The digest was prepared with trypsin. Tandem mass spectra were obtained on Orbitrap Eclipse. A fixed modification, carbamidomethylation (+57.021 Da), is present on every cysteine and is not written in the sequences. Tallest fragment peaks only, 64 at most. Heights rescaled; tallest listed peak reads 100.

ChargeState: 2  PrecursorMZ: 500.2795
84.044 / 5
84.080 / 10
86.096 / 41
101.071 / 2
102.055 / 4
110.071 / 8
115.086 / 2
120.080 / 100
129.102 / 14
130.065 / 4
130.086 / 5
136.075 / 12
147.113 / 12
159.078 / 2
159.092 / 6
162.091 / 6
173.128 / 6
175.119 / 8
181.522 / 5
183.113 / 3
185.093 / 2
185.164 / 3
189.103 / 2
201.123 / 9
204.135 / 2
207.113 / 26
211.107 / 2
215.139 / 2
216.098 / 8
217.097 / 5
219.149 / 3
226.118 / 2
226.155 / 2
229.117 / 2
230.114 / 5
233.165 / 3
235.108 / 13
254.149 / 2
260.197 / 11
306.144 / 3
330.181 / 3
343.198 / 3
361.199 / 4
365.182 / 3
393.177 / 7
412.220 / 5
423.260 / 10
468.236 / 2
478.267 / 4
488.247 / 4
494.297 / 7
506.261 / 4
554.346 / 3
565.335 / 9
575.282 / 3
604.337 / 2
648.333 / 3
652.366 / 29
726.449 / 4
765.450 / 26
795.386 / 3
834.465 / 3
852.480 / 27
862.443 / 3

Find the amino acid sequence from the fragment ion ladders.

Precursor m/z = 500.2795, charge = 2+, neutral mass = 998.544 Da.

y series, read from the C-terminus, beginning at water plus a proton (19.018):
y1 147.113: +128.095 = K
y2 260.197: +113.084 = L/I
y3 423.260: +163.063 = Y
y4 494.297: +71.037 = A
y5 565.335: +71.038 = A
y6 652.366: +87.031 = S
y7 765.450: +113.084 = L/I
y8 852.480: +87.030 = S
Mass difference, last y ion to MH+: 147.07 = F

We read the b series from the N-terminus, starting from a proton (1.007):
b2 235.108: +234.101 = a mass that would fit A + Y, or F + S, or H + P
b 506.261: +271.153 = a gap, not read here

The spectrum is assigned to FSLSAAYLK, calculated mass 998.544 Da. Caveat: nothing in these steps tells L from I.

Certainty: 0.99
Fragment annotation:
147.113: y1
260.197: y2
423.260: y3
494.297: y4
565.335: y5
652.366: y6
765.450: y7
852.480: y8
235.108: b2
506.261: b5
129.102: y1-H2O
130.086: y1-NH3
834.465: y8-H2O
217.097: b2-H2O
330.181: b3-H2O
488.247: b5-H2O
207.113: a2
478.267: a5
159.078: internal SA
173.128: internal SL-CO
183.113: internal SL-H2O
201.123: internal SL
230.114: internal SAA
306.144: internal AAY
343.198: internal LSAA
393.177: internal SAAY
84.080: K-NH3 immonium
86.096: L/I immonium
120.080: F immonium
136.075: Y immonium